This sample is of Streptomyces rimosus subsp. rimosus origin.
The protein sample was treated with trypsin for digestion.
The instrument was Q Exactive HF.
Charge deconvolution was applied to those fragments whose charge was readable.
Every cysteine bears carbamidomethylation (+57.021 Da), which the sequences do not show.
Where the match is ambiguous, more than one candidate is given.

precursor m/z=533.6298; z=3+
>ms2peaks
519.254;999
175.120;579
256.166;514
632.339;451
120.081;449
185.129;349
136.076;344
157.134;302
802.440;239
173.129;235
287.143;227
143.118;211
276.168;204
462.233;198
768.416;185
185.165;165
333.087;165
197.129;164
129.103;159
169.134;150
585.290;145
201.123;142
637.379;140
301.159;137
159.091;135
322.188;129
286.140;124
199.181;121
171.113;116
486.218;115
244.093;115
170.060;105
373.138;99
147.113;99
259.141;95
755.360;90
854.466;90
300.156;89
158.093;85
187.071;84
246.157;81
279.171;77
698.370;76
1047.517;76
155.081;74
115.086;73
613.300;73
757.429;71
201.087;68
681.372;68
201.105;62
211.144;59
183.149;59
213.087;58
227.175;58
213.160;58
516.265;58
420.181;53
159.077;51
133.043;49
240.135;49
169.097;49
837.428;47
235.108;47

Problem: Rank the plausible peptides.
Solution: IVNEELVGILGGETR (prob. 0.99)

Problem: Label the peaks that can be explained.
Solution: 175.12 -> y1 | 276.17 -> y2 | 462.23 -> y4 | 519.25 -> y5 | 632.34 -> y6 | 802.44 -> y8 | 213.16 -> b2 | 585.29 -> b5 | 698.37 -> b6 | 854.47 -> b8 | 158.09 -> y1-NH3 | 259.14 -> y2-NH3 | 185.17 -> a2 | 244.09 -> internal GGE | 373.14 -> internal NEE | 486.22 -> internal NEEL

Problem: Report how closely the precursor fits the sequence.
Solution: Since the calculated m/z is 533.6298, the error works out to 0.0 ppm.

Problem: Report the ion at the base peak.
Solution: m/z 519.254 corresponds to y5, i.e. the last 5 residues (GGETR), charge 1+.

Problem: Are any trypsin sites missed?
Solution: None.

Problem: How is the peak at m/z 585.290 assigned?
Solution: What appears at m/z 585.290 is b5, namely the first 5 residues (IVNEE), charge 1+.